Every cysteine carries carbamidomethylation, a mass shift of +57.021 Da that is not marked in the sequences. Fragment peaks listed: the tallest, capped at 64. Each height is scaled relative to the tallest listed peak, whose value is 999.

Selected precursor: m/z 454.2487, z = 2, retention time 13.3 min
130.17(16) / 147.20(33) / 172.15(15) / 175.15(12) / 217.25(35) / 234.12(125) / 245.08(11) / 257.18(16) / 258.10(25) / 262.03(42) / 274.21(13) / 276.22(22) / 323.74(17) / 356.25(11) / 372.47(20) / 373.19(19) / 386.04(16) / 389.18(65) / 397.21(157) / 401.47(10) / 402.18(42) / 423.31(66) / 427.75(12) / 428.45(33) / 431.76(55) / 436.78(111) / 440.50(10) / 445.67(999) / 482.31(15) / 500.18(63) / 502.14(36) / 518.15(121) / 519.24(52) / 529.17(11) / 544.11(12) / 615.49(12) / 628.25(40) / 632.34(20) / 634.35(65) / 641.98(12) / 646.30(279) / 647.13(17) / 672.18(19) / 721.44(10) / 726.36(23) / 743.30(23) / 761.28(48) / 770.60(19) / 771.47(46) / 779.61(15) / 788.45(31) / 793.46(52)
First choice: NFKELEK
Est. probability: 0.99
Modifications: none
Matched intensity: 72%
Measured neutral mass: 906.483 Da
Order not fixed by the main ion series: none
Identified fragments:
130.17(16) = unassigned / 147.20(33) = y1 / 172.15(15) = unassigned / 175.15(12) = unassigned / 217.25(35) = unassigned / 234.12(125) = a2 / 245.08(11) = unassigned / 257.18(16) = unassigned / 258.10(25) = y2-H2O / 262.03(42) = b2 / 274.21(13) = unassigned / 276.22(22) = y2 / 323.74(17) = unassigned / 356.25(11) = unassigned / 372.47(20) = unassigned / 373.19(19) = unassigned / 386.04(16) = unassigned / 389.18(65) = y3 / 397.21(157) = y6 2+ / 401.47(10) = unassigned / 402.18(42) = unassigned / 423.31(66) = unassigned / 427.75(12) = unassigned / 428.45(33) = unassigned / 431.76(55) = unassigned / 436.78(111) = unassigned / 440.50(10) = unassigned / 445.67(999) = precursor-H2O 2+ / 482.31(15) = unassigned / 500.18(63) = y4-H2O / 502.14(36) = b4-NH3 / 518.15(121) = y4 / 519.24(52) = b4 / 529.17(11) = unassigned / 544.11(12) = unassigned / 615.49(12) = unassigned / 628.25(40) = y5-H2O / 632.34(20) = unassigned / 634.35(65) = unassigned / 641.98(12) = unassigned / 646.30(279) = y5 / 647.13(17) = y5 isotope / 672.18(19) = unassigned / 721.44(10) = unassigned / 726.36(23) = unassigned / 743.30(23) = b6-H2O / 761.28(48) = b6 / 770.60(19) = unassigned / 771.47(46) = unassigned / 779.61(15) = unassigned / 788.45(31) = unassigned / 793.46(52) = y6

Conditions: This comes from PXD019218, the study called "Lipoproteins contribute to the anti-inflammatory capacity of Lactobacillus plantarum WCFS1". Organism of origin: Lactiplantibacillus plantarum WCFS1. Recorded for this sample: strain: WCFS1; material: culture supernatant proteins; medium: chemically defined medium; extract: TCA precipitation, SDS-PAGE gel slices; genotype: lgt deletion mutant; fraction: gel slice 5. Digestion enzyme: trypsin. Setup: LTQ Orbitrap, CID. Fragment tolerance: 0.5 m/z.